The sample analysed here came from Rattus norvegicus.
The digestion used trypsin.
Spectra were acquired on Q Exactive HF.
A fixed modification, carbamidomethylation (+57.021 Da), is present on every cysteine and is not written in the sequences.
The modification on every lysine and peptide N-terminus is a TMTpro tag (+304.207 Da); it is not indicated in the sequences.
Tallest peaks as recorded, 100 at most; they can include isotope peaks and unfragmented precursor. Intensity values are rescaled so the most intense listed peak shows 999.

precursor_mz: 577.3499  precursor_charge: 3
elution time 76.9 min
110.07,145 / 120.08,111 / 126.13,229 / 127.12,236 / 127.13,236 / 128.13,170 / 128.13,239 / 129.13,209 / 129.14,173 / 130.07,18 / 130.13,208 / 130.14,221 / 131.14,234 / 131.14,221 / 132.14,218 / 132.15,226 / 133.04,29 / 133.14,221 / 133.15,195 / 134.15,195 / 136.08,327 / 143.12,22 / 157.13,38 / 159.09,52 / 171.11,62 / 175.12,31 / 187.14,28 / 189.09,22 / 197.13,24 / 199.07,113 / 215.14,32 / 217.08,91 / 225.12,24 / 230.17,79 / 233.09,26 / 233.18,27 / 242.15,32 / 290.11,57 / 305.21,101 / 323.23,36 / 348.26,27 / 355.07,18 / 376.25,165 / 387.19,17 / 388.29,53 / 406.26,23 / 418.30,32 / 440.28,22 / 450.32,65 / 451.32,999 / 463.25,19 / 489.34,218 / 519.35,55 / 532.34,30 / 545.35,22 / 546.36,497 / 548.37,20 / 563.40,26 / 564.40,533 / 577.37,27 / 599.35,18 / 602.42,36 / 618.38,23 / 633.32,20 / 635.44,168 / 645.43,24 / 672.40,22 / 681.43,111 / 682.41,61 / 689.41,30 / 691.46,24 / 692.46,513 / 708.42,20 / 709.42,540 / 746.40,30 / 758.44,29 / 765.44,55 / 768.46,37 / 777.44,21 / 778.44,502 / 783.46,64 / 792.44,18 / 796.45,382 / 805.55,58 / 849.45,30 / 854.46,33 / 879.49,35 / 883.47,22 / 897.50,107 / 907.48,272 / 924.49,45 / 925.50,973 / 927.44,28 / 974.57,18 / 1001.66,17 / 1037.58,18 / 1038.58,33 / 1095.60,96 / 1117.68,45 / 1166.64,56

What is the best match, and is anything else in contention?
ALGYSELGAIK (prob. 0.99)

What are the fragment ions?
  126.13 reporter ion
  127.12 reporter ion
  127.13 reporter ion
  128.13 reporter ion
  128.13 reporter ion
  129.13 reporter ion
  129.14 reporter ion
  130.13 reporter ion
  130.14 reporter ion
  131.14 reporter ion
  131.14 reporter ion
  132.14 reporter ion
  132.15 reporter ion
  133.14 reporter ion
  133.15 reporter ion
  134.15 reporter ion
  136.08 Imm-Y
  143.12 internal LG-CO
  171.11 internal LG
  189.09 internal SE-CO
  199.07 internal SE-H2O
  217.08 internal SE
  242.15 internal LGA
  305.21 tag ion
  348.26 a1
  376.25 b1
  387.19 internal SELG
  451.32 y1
  489.34 b2
  546.36 b3
  564.40 y2
  635.44 y3
  681.43 a4
  692.46 y4
  709.42 b4
  768.46 a5
  778.44 b5-H2O
  796.45 b5
  805.55 y5
  897.50 a6
  907.48 b6-H2O
  925.50 b6
  1038.58 b7
  1095.60 b8
  1166.64 b9

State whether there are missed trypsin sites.
Missed cleavages: none.